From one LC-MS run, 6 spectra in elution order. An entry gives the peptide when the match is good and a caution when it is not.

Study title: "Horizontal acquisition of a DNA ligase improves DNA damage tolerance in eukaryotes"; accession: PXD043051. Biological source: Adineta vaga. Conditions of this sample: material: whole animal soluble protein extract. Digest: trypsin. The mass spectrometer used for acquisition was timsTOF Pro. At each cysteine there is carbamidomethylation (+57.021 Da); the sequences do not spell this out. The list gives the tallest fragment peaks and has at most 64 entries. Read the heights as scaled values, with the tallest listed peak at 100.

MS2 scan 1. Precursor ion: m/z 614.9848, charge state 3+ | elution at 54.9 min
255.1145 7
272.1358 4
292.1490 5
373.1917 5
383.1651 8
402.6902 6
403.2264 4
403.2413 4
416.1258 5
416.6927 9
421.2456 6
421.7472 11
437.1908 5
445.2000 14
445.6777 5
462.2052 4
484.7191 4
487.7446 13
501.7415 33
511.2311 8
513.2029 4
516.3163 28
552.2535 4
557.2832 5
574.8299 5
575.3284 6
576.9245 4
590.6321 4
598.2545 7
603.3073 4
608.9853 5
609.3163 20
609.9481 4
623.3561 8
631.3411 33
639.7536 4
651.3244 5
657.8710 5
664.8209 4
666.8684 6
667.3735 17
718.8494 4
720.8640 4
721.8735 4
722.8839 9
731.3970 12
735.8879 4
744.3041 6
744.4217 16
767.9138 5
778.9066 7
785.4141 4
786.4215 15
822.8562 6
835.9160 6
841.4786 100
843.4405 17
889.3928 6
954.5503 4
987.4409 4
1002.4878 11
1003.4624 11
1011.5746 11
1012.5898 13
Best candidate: GT(-h2o)NQQSPHGIPIDLLDR - 85%
Fragment matches:
255.1145 7 ?
272.1358 4 y2-H2O
292.1490 5 ?
373.1917 5 ?
383.1651 8 b4
402.6902 6 ?
403.2264 4 y3
403.2413 4 ?
416.1258 5 ?
416.6927 9 b8 2+
421.2456 6 y7 2+
421.7472 11 ?
437.1908 5 ?
445.2000 14 b9 2+
445.6777 5 ?
462.2052 4 ?
484.7191 4 ?
487.7446 13 ?
501.7415 33 b10 2+
511.2311 8 b5
513.2029 4 ?
516.3163 28 y4
552.2535 4 ?
557.2832 5 ?
574.8299 5 y10 2+
575.3284 6 y10 2+ M+1
576.9245 4 ?
590.6321 4 ?
598.2545 7 b6
603.3073 4 ?
608.9853 5 precursor-H2O 3+
609.3163 20 precursor-NH3 3+
609.9481 4 ?
623.3561 8 y11 2+
631.3411 33 y5
639.7536 4 ?
651.3244 5 ?
657.8710 5 y12-H2O 2+
664.8209 4 ?
666.8684 6 y12 2+
667.3735 17 ?
718.8494 4 ?
720.8640 4 b14 2+
721.8735 4 ?
722.8839 9 ?
731.3970 12 ?
735.8879 4 ?
744.3041 6 ?
744.4217 16 y6
767.9138 5 ?
778.9066 7 ?
785.4141 4 ?
786.4215 15 y14-NH3 2+
822.8562 6 ?
835.9160 6 ?
841.4786 100 y7
843.4405 17 y15-NH3 2+
889.3928 6 b9
954.5503 4 y8
987.4409 4 ?
1002.4878 11 b10
1003.4624 11 ?
1011.5746 11 y9
1012.5898 13 ?

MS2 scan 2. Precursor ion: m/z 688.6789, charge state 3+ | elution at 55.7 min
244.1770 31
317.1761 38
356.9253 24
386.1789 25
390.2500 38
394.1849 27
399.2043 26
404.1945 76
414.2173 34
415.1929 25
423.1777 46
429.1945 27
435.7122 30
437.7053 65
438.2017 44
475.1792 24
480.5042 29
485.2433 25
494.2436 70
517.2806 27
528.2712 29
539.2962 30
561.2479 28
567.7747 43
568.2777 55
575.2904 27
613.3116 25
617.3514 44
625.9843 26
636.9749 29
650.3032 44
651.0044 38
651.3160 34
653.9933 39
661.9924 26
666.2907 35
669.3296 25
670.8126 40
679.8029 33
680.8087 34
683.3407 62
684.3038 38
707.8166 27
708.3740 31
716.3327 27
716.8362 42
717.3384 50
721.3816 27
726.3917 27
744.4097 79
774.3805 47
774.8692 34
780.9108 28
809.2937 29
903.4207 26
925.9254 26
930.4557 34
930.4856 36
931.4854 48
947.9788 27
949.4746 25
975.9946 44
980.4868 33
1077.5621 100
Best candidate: NGGGHLNHSIFWQVLCPK - 99%
Fragment matches:
244.1770 31 ?
317.1761 38 ?
356.9253 24 ?
386.1789 25 ?
390.2500 38 ?
394.1849 27 b8 2+
399.2043 26 ?
404.1945 76 y3
414.2173 34 WQV internal
415.1929 25 ?
423.1777 46 b5
429.1945 27 b9-NH3 2+
435.7122 30 ?
437.7053 65 b9 2+
438.2017 44 ?
475.1792 24 ?
480.5042 29 ?
485.2433 25 b10-H2O 2+
494.2436 70 b10 2+
517.2806 27 y4
528.2712 29 ?
539.2962 30 ?
561.2479 28 ?
567.7747 43 b11 2+
568.2777 55 b11 2+ M+1
575.2904 27 ?
613.3116 25 ?
617.3514 44 ?
625.9843 26 ?
636.9749 29 ?
650.3032 44 b7
651.0044 38 ?
651.3160 34 ?
653.9933 39 ?
661.9924 26 ?
666.2907 35 ?
669.3296 25 ?
670.8126 40 ?
679.8029 33 ?
680.8087 34 ?
683.3407 62 ?
684.3038 38 ?
707.8166 27 ?
708.3740 31 ?
716.3327 27 b13-NH3 2+
716.8362 42 b13-NH3 2+ M+1
717.3384 50 b13-NH3 2+ M+2
721.3816 27 ?
726.3917 27 ?
744.4097 79 y6
774.3805 47 b14 2+
774.8692 34 ?
780.9108 28 ?
809.2937 29 ?
903.4207 26 ?
925.9254 26 ?
930.4557 34 ?
930.4856 36 y7
931.4854 48 ?
947.9788 27 ?
949.4746 25 ?
975.9946 44 ?
980.4868 33 ?
1077.5621 100 y8

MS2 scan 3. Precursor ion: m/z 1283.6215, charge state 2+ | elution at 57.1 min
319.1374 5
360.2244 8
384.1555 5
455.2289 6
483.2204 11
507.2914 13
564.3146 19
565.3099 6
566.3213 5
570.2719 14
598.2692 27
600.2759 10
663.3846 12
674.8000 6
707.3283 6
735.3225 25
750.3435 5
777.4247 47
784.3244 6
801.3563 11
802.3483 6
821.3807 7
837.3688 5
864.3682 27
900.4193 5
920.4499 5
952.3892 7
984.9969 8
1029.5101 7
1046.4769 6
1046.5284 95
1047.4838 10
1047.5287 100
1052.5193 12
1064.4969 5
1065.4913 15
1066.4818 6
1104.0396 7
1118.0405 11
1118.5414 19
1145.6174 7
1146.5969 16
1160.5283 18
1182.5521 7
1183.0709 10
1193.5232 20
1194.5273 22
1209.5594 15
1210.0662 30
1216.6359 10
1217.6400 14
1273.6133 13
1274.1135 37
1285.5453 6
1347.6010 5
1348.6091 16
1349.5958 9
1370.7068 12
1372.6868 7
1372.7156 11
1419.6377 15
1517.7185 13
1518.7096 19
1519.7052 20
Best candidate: SIEMHH(ox)EALE(me)E(me)AVPGDNVGFNVK - 35%
Fragment matches:
319.1374 5 ?
360.2244 8 y3
384.1555 5 PGDN internal
455.2289 6 ?
483.2204 11 PGDNV internal
507.2914 13 y4
564.3146 19 y5
565.3099 6 ?
566.3213 5 ?
570.2719 14 a5
598.2692 27 b5
600.2759 10 ?
663.3846 12 y6
674.8000 6 ?
707.3283 6 ?
735.3225 25 ?
750.3435 5 ?
777.4247 47 y7
784.3244 6 ?
801.3563 11 ?
802.3483 6 ?
821.3807 7 ?
837.3688 5 ?
864.3682 27 ?
900.4193 5 ?
920.4499 5 ?
952.3892 7 ?
984.9969 8 y18 2+
1029.5101 7 y10-NH3
1046.4769 6 b9-H2O
1046.5284 95 y10
1047.4838 10 ?
1047.5287 100 y10 M+1
1052.5193 12 ?
1064.4969 5 b9
1065.4913 15 ?
1066.4818 6 ?
1104.0396 7 ?
1118.0405 11 ?
1118.5414 19 ?
1145.6174 7 y11
1146.5969 16 ?
1160.5283 18 ?
1182.5521 7 ?
1183.0709 10 ?
1193.5232 20 ?
1194.5273 22 ?
1209.5594 15 ?
1210.0662 30 ?
1216.6359 10 y12
1217.6400 14 y12 M+1
1273.6133 13 ?
1274.1135 37 ?
1285.5453 6 ?
1347.6010 5 ?
1348.6091 16 ?
1349.5958 9 ?
1370.7068 12 ?
1372.6868 7 ?
1372.7156 11 ?
1419.6377 15 ?
1517.7185 13 ?
1518.7096 19 ?
1519.7052 20 ?

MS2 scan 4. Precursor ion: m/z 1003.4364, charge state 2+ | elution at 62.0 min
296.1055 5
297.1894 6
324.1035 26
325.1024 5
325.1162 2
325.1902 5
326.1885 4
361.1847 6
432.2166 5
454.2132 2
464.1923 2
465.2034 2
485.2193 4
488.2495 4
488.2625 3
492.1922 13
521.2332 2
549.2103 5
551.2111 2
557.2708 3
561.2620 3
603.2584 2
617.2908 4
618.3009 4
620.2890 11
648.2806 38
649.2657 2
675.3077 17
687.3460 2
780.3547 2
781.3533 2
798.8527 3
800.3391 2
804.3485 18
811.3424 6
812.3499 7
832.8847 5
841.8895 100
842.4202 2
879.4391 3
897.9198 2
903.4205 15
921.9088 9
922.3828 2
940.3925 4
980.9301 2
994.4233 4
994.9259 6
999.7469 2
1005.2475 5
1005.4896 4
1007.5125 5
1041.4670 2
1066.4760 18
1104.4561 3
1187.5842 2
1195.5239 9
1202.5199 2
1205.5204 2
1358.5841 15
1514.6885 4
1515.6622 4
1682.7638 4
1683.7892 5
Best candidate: not identified

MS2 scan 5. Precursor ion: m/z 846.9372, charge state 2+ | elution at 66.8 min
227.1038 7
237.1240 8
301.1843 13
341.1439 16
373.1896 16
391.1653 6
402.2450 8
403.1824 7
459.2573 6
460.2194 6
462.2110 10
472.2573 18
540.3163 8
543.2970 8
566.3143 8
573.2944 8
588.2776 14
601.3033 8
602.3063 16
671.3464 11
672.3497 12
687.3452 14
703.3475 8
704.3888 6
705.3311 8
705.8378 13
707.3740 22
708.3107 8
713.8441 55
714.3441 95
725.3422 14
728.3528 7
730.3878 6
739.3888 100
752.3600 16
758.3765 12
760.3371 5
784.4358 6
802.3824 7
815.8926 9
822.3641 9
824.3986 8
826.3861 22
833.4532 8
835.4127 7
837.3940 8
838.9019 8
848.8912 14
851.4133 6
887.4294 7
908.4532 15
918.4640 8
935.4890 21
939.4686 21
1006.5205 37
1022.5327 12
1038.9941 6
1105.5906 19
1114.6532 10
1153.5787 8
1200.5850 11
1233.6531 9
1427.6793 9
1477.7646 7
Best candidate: SQPFQVAEVFTGTPGK - 99%
Fragment matches:
227.1038 7 ?
237.1240 8 ?
301.1843 13 y3
341.1439 16 ?
373.1896 16 QPF internal
391.1653 6 ?
402.2450 8 ?
403.1824 7 ?
459.2573 6 y5
460.2194 6 b4
462.2110 10 ?
472.2573 18 PFQV internal
540.3163 8 ?
543.2970 8 PFQVA internal
566.3143 8 ?
573.2944 8 ?
588.2776 14 b5
601.3033 8 ?
602.3063 16 ?
671.3464 11 ?
672.3497 12 ?
687.3452 14 b6
703.3475 8 ?
704.3888 6 ?
705.3311 8 ?
705.8378 13 ?
707.3740 22 y7
708.3107 8 ?
713.8441 55 ?
714.3441 95 ?
725.3422 14 ?
728.3528 7 ?
730.3878 6 y14-H2O 2+
739.3888 100 y14 2+
752.3600 16 ?
758.3765 12 b7
760.3371 5 ?
784.4358 6 ?
802.3824 7 ?
815.8926 9 ?
822.3641 9 ?
824.3986 8 ?
826.3861 22 ?
833.4532 8 ?
835.4127 7 ?
837.3940 8 ?
838.9019 8 ?
848.8912 14 ?
851.4133 6 ?
887.4294 7 b8
908.4532 15 ?
918.4640 8 y9-NH3
935.4890 21 y9
939.4686 21 ?
1006.5205 37 y10
1022.5327 12 ?
1038.9941 6 ?
1105.5906 19 y11
1114.6532 10 ?
1153.5787 8 ?
1200.5850 11 ?
1233.6531 9 y12
1427.6793 9 ?
1477.7646 7 y14

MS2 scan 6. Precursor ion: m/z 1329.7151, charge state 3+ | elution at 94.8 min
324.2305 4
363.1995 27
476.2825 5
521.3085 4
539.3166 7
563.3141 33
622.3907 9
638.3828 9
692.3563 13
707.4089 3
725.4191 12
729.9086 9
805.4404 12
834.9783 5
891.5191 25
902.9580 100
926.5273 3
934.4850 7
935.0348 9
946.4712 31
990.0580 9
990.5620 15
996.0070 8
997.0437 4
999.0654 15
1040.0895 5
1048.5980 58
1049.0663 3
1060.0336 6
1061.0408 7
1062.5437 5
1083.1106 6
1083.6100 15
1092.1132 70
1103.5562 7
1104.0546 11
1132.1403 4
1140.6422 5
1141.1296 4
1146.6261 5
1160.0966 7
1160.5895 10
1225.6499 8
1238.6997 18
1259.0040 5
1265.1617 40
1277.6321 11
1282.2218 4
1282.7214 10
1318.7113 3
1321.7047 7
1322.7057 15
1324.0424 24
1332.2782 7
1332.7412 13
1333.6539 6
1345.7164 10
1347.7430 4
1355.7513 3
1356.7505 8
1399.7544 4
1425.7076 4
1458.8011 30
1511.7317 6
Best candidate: no reliable match